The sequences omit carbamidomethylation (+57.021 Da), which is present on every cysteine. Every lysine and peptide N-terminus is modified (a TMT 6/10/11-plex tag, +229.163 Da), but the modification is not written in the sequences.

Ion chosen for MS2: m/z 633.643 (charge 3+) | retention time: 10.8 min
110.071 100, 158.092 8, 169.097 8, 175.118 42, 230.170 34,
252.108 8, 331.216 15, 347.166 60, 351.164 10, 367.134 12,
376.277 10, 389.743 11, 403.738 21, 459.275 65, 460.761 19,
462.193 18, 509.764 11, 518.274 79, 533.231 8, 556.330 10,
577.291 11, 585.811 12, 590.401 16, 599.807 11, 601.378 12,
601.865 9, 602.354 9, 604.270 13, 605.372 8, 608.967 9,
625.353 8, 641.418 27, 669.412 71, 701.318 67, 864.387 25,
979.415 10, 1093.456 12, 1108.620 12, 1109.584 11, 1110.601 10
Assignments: 110.071 [imm H] | 158.092 [y1-NH3] | 169.097 [int(PA)] | 175.118 [y1] | 230.170 [intact tag] | 252.108 [int(HN)] | 331.216 [b1] | 347.166 [y3] | 351.164 [y7^2] | 367.134 [int(HND)] | 403.738 [b5^2] | 459.275 [b2] | 460.761 [b6^2] | 462.193 [y4] | 509.764 [b7-NH3^2] | 518.274 [b7^2] | 533.231 [y5] | 556.330 [b3] | 599.807 [b8^2] | 604.270 [y6] | 641.418 [a4] | 669.412 [b4] | 701.318 [y7] | 864.387 [y8] | 979.415 [y9] | 1093.456 [y10]
Possible sequences:
* TQPLHNDYPAAN(+0.98)GDR (99%)
Monoisotopic mass: 1897.9121 Da | Intensity explained: 84% | Bond coverage: 13 of 14 | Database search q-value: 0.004 | Measured neutral mass: 1897.907 Da

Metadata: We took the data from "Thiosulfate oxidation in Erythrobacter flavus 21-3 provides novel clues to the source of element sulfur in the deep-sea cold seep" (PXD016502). In terms of species, the sample is from Qipengyuania flava. Cells lysed in 8 M urea with sonication, reduced, alkylated and digested with trypsin; TMT labelled; high-pH reversed-phase fractionation into 18 fractions; nanoLC-MS/MS on a Q Exactive Plus with an EASY-nLC 1000. Recorded for this sample: strain: 21-3; genome: CP032228; material: cells; genotype: wild type; medium: 2216E marine broth in artificial seawater. Protease used: trypsin. The measurements used Q Exactive Plus as the mass spectrometer and HCD for fragmentation.